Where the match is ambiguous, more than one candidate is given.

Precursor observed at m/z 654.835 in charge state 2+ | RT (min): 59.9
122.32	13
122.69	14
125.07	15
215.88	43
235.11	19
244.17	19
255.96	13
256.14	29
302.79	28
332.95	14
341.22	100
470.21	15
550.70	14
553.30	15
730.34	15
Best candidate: DFPWPIPDPPK [0.90]
Modifications: none | Formula: C65H89N13O16 | Calculated mass: 1307.6550 Da
Interpreted peaks: [(244.17, "y2 +PK"), (341.22, "y3 +P"), (553.30, "y5 +PD"), (235.11, "a2")]

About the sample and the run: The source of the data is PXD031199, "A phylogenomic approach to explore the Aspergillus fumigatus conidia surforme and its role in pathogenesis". Recorded for this sample: material: conidial surface peptides (trypsin shaving); medium: potato dextrose agar. Enzyme used for proteolysis: trypsin. Acquisition instrument: Q Exactive HF.